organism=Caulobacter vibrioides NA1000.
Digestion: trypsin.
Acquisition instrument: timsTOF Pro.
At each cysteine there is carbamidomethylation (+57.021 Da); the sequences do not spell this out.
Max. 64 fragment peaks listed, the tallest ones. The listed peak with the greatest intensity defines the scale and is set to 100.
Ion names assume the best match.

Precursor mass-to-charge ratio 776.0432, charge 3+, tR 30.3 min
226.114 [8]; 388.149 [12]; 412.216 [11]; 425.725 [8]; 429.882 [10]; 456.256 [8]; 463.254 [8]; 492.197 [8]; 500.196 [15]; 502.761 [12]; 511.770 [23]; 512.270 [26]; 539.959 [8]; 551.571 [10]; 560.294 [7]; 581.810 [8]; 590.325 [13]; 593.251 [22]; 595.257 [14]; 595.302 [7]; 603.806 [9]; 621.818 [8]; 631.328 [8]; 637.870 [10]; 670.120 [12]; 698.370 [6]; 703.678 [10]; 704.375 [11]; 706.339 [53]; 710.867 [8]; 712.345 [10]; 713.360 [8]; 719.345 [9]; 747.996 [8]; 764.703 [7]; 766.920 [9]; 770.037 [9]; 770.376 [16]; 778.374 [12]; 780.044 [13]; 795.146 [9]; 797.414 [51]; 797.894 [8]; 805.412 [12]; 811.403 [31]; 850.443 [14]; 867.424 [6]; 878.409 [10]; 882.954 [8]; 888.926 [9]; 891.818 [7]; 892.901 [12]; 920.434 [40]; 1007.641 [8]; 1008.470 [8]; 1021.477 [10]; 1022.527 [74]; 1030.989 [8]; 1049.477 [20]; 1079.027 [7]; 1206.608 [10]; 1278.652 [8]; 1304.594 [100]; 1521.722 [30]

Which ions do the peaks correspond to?
388.149,y3-NH3
492.197,y4
500.196,int. PSAED
502.761,b9-H2O++
511.770,b9++
512.270,b9++ iso1
560.294,b10++
593.251,y5
595.302,b11-NH3++
603.806,b11++
706.339,y6
770.037,precursor-H2O+++
770.376,precursor-NH3+++
797.414,b7
805.412,y7
867.424,b16++
878.409,y16++
920.434,y8
1022.527,b9
1049.477,y9
1206.608,b11
1304.594,y12
1521.722,b14

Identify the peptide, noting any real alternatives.
ATLERPEPQPSAEDVLTSDDR [99%]

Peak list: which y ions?
y4, y5, y6, y7, y8, y9, y12 and y16.

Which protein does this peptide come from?
RNA polymerase sigma factor (CCNA_00393, A0A0H3C6Q7), residues 77 to 97.

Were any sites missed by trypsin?
Missed sites: 0.